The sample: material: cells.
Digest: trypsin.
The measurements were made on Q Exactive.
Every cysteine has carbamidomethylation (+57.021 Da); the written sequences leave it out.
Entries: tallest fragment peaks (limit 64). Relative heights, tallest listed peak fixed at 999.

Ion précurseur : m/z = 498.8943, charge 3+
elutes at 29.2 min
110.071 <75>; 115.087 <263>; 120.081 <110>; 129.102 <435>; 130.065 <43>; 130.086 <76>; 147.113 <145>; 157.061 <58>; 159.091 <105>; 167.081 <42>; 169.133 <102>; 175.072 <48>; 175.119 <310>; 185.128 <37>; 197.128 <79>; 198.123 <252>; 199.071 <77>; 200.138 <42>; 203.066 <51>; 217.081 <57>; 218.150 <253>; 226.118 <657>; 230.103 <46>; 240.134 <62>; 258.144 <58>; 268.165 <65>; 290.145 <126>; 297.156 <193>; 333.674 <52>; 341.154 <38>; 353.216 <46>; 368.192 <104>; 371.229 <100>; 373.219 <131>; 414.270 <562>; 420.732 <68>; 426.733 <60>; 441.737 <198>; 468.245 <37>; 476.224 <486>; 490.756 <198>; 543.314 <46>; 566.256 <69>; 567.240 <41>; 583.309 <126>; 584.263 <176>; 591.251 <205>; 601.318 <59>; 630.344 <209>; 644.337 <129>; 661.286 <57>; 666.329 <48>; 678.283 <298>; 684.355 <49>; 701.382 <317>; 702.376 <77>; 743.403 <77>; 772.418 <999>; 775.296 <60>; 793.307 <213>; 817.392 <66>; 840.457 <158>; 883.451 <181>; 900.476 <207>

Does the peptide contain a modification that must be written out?
No, nothing to report.

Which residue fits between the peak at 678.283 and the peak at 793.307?
Here the gap is 115.024, a match for aspartate (D) with its residue mass of 115.027.

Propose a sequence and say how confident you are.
{"KEIETTDSDWDR": "high"}

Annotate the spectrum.
159.091: imm W
175.119: y1
230.103: y3-NH3++
240.134: b2-H2O
258.144: b2
290.145: y2
353.216: b3-H2O
371.229: b3
476.224: y3
583.309: b5-H2O
591.251: y4
601.318: b5
678.283: y5
684.355: b6-H2O
775.296: y6-H2O
793.307: y6
817.392: b7

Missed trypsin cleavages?
1, located after K1.

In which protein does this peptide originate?
Chaperonin GroEL (groEL, A0A9R0U687), residues 349 to 360.